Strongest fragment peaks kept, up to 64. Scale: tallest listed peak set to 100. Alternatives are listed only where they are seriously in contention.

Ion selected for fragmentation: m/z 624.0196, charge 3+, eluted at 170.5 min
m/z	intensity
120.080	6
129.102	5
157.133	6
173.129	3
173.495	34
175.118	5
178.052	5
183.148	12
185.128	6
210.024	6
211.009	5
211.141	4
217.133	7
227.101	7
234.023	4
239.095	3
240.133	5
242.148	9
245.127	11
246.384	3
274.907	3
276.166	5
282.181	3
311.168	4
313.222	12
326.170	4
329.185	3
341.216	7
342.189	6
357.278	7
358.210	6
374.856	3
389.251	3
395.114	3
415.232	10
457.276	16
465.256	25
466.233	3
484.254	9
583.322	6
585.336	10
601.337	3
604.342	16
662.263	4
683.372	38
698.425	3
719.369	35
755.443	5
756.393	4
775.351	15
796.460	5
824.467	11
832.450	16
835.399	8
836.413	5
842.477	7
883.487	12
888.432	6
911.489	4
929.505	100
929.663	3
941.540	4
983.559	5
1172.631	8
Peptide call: LAGVPFLGSVPLDSQLTR, probability 0.99
Mods: none | Precursor mass error: +0.5 ppm | Bonds covered: 14 of 17 | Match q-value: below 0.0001 | Organism: Mus musculus | Precursor neutral mass: 1869.037 Da
Peaks accounted for:
120.080	6	immonium F
129.102	5	?
157.133	6	a(2)
173.129	3	?
173.495	34	?
175.118	5	y(1)
178.052	5	?
183.148	12	?
185.128	6	b(2)
210.024	6	?
211.009	5	?
211.141	4	?
217.133	7	int PF-CO
227.101	7	?
234.023	4	?
239.095	3	?
240.133	5	?
242.148	9	b(3)
245.127	11	int PF
246.384	3	?
274.907	3	?
276.166	5	y(2)
282.181	3	?
311.168	4	?
313.222	12	a(4)
326.170	4	int PLD
329.185	3	?
341.216	7	b(4)
342.189	6	?
357.278	7	?
358.210	6	int PFL
374.856	3	?
389.251	3	y(3)
395.114	3	?
415.232	10	int PFLG
457.276	16	?
465.256	25	y(8) 2+
466.233	3	?
484.254	9	?
583.322	6	?
585.336	10	b(6)
601.337	3	int PFLGSV
604.342	16	y(5)
662.263	4	?
683.372	38	?
698.425	3	b(7)
719.369	35	y(6)
755.443	5	b(8)
756.393	4	?
775.351	15	?
796.460	5	?
824.467	11	b(9)-H2O
832.450	16	y(7)
835.399	8	?
836.413	5	?
842.477	7	b(9)
883.487	12	?
888.432	6	?
911.489	4	y(8)-H2O
929.505	100	y(8)
929.663	3	?
941.540	4	b(10)
983.559	5	?
1172.631	8	y(11)

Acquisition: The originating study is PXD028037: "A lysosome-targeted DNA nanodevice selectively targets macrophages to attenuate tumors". The sample was sourced from Mus musculus. The sample was digested using trypsin. Setup: Orbitrap Fusion Lumos, HCD.